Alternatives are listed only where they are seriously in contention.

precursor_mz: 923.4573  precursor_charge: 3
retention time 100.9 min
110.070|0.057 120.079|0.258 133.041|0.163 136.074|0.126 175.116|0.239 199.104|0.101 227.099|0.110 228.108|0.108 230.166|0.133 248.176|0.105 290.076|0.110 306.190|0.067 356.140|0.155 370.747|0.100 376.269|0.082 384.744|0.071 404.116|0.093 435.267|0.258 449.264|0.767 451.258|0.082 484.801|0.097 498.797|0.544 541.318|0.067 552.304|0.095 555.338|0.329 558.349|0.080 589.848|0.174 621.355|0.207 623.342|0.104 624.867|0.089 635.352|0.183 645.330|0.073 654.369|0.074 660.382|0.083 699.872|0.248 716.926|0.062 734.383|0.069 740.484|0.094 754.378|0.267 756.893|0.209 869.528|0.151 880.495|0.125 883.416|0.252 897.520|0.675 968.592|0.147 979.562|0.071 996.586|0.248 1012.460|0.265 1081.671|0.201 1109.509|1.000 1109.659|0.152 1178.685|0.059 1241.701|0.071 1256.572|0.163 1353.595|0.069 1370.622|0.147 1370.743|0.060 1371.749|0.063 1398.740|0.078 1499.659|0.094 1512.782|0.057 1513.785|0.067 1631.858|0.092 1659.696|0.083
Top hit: [TMT6plex]-RATPIEVLC[Carbamidomethyl]ENFPEEMATYLR
Est. probability: 0.99
Modifications: a TMT 6/10/11-plex tag on the N-terminus and carbamidomethylation on C9
Molecular formula: C119[13C]4H195N30[15N]O37S2
Monoisotopic mass: 2767.3876 Da
Precursor mass error: -13.6 ppm
Cleavages seen: 16 of 20
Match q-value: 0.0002
Organism: Mus musculus
Precursor neutral mass: 2767.350 Da
Order not shown by the fragments: R1-T3, P4-I5, Y19-L20
Explained peaks:
* 120.079 = F immonium
* 133.041 = C(cam) immonium
* 136.074 = Y immonium
* 175.116 = y1
* 199.104 = internal TP
* 227.099 = internal PE
* 230.166 = tag ion
* 290.076 = internal C[Carbamidomethyl]E
* 356.140 = internal PEE
* 384.744 = b5++
* 404.116 = internal C[Carbamidomethyl]EN
* 449.264 = b6++
* 451.258 = y3
* 498.797 = b7++
* 541.318 = b3-NH3
* 552.304 = y4
* 555.338 = b8++
* 558.349 = b3
* 623.342 = y5
* 635.352 = b9++
* 699.872 = b10++
* 754.378 = y6
* 756.893 = b11++
* 869.528 = a6
* 880.495 = b6-NH3
* 883.416 = y7
* 897.520 = b6
* 968.592 = a7
* 979.562 = b7-NH3
* 996.586 = b7
* 1012.460 = y8
* 1109.509 = y9
* 1256.572 = y10
* 1353.595 = y11-NH3
* 1370.622 = y11
* 1370.743 = a10
* 1371.749 = a10 isotope
* 1398.740 = b10
* 1499.659 = y12
* 1512.782 = b11
* 1513.785 = b11 isotope
* 1659.696 = y13

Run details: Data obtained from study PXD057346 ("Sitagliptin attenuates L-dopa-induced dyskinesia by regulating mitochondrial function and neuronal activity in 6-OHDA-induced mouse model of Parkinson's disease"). The sample was sourced from Mus musculus. The protein sample was treated with trypsin for digestion. Peptides were fragmented with HCD and the spectra were recorded on Orbitrap Exploris 240.